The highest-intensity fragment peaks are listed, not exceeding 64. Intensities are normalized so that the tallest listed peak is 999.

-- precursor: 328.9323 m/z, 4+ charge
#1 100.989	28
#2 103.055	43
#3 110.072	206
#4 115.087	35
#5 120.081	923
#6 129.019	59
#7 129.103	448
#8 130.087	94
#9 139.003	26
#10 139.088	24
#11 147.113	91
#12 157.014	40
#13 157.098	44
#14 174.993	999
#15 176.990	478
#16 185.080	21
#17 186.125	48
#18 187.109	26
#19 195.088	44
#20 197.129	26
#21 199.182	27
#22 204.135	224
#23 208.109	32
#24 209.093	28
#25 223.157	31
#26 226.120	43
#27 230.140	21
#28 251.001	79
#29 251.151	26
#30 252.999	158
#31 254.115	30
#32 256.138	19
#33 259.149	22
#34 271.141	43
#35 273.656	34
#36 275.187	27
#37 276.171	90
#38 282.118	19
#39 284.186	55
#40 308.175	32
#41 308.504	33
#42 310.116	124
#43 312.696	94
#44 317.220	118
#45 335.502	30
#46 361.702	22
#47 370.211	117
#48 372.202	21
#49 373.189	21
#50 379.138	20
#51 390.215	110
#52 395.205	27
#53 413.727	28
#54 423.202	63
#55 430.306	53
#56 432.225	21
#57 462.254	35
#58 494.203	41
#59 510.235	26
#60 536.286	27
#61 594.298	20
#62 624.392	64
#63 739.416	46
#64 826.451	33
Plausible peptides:
1. FKNPSN(+0.98)GHIIGK [0.99]
Modifications: deamidation on N6 | Formula: C59H93N17O17 | Theoretical neutral mass: 1311.6935 Da | Precursor mass error: +5.0 ppm | Share of listed intensity explained: 57% | Bonds covered: 10 of 11 | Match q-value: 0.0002 | Species: Saccharomyces cerevisiae | Measured neutral mass: 1311.700 Da | Residues whose order the peaks leave open: F1-K2
Ions assigned: 110.072 imm(H) | 120.081 imm(F) | 129.103 y1-H2O | 130.087 y1-NH3 | 147.113 y1 | 186.125 y2-H2O | 187.109 y2-NH3 | 195.088 int(GH) | 204.135 y2 | 223.157 int(HI-CO) | 251.151 int(HI) | 259.149 b2-NH3 | 276.171 b2 | 284.186 y5++ | 308.175 int(GHI) | 308.504 y9+++ | 310.116 int(N(+0.98)GH) | 312.696 y6++ | 317.220 y3 | 361.702 y7-NH3++ | 370.211 y7++ | 372.202 b3-H2O | 373.189 b3-NH3 | 390.215 b3 | 413.727 y8++ | 423.202 int(N(+0.98)GHI) | 430.306 y4 | 462.254 y9++ | 494.203 int(PSN(+0.98)GH) | 624.392 y6 | 739.416 y7 | 826.451 y8

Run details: The origin of the sample is Saccharomyces cerevisiae. The study screens AMPylated (and phosphorylated) proteins in yeast mitochondria from wild-type cells and cells lacking the SelO-family AMPylase Fmp40. Percoll-purified mitochondria from both strains were analysed label-free, alongside Trx3-myc pull-downs from both backgrounds. A role for Atp16 serine 29 modification in ATP synthase coupling was then tested with point mutants. Sample conditions: material: mitochondria; genotype: wild type; method: Orbitrap Exploris 480, DDA positive mode. The peptides result from digestion with trypsin. The experiment used HCD for fragmentation.